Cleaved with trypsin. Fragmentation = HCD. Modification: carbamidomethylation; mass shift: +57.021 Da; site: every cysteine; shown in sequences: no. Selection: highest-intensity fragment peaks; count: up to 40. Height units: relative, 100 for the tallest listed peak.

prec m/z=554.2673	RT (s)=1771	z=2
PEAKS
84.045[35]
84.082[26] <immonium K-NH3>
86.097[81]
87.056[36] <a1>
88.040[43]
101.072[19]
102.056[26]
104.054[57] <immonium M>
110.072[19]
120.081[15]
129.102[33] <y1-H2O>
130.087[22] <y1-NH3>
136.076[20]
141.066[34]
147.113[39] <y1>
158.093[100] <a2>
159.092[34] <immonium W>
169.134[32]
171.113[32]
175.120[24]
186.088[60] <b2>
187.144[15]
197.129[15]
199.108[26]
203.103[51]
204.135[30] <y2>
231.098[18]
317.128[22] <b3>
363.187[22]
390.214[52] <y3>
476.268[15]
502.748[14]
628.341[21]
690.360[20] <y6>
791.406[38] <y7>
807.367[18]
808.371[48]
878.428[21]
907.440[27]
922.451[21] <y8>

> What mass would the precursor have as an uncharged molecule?
Using (m/z − 1.00728) × 2, the mass is 1106.520 Da.

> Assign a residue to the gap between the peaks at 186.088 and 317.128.
A gap of 131.040 fits methionine (M), residue mass 131.040.

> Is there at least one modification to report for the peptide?
None.

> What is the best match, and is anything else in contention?
NAMTSNVWGK, 0.99

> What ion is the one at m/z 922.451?
m/z: 922.451 | Ion: y8 | Description: the last 8 residues (MTSNVWGK), charge 1+